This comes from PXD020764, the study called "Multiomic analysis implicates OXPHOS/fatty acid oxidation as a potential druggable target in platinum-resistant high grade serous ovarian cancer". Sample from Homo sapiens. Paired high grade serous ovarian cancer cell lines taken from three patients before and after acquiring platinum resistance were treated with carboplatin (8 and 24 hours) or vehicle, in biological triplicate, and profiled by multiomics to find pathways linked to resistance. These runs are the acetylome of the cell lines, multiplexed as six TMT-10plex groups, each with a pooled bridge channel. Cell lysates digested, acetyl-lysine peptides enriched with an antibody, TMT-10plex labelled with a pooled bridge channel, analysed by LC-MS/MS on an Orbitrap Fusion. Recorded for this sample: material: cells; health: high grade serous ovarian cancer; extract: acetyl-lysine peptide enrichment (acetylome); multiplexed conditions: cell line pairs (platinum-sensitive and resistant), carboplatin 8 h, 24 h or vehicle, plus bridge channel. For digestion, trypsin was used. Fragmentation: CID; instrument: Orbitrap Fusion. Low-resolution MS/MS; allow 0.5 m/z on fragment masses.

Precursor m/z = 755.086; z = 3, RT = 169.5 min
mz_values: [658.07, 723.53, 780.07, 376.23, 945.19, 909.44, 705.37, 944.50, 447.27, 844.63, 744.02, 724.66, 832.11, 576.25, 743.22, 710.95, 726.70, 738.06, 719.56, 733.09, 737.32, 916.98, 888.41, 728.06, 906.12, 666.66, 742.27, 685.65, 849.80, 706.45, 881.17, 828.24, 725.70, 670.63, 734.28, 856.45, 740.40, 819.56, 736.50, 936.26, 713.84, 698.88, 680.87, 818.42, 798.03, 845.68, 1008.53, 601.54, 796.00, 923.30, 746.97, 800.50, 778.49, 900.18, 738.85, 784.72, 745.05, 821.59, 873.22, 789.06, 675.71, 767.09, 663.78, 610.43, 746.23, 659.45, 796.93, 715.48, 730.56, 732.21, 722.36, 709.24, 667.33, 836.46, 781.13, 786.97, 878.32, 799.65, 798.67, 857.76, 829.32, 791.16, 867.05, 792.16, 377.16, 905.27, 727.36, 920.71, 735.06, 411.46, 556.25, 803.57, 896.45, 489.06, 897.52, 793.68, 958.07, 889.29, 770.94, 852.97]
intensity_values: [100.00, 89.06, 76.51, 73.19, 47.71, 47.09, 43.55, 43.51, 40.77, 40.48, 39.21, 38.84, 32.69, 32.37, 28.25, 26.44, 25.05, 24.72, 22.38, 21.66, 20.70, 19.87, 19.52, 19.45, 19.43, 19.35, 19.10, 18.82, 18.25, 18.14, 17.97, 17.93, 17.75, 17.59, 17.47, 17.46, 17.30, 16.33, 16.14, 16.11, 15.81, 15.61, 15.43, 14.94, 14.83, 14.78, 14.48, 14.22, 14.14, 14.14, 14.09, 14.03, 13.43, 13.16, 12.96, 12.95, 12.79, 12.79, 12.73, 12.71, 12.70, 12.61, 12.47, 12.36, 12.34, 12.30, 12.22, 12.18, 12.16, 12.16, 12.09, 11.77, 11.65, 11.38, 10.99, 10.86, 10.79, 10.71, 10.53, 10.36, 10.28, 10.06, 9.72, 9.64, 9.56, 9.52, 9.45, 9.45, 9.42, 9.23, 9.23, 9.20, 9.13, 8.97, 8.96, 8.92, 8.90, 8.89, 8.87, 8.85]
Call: (+229.16)-QDAAMK(+42.01)AMTILLEEAK(+229.16)
Est. probability: 99%
Also possible: none found
Modifications: a TMT 6/10/11-plex tag on the N-terminus, acetylation on K6 and a TMT 6/10/11-plex tag on K16
Calculated mass: 2262.2369 Da
Explained intensity: 28%
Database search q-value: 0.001
Organism: Homo sapiens
Assignments: 723.53 -> b11++, 780.07 -> b12++, 376.23 -> y1, 909.44 -> b14++, 705.37 -> y4, 944.50 -> b15++, 447.27 -> y2, 844.63 -> b13++, 576.25 -> y3, 706.45 -> y4 iso1, 818.42 -> y5, 610.43 -> b9++, 377.16 -> y1 iso1